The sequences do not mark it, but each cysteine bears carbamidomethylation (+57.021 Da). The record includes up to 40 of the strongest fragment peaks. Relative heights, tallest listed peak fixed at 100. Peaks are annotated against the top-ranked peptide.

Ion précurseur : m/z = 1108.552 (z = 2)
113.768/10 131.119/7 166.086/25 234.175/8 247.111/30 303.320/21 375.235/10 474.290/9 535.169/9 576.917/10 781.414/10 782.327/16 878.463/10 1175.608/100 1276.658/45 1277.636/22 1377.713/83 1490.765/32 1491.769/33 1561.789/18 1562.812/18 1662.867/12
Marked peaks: b2 at 247.111 | y3 at 375.235 | y14++ at 781.414 | y7 at 878.463 | y10 at 1175.608 | y11 at 1276.658 | y12 at 1377.713 | y13 at 1490.765 | y13 M+1 at 1491.769 | y15 at 1662.867
Peptide call: VM(ox)YGSTAITTPAEFLNEISR (prob. 0.90)
Modifications: oxidation on M2; Formula: C97H154N24O33S; Monoisotopic mass: 2215.0831 Da; Matched intensity: 68%; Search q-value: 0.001; Observed mass: 2215.089 Da; Stretches of unproven order: V1-M2, Y3-S5, P11-E13, F14-E17, I18-R20

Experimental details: The protease used was trypsin. For these spectra the fragmentation method was HCD.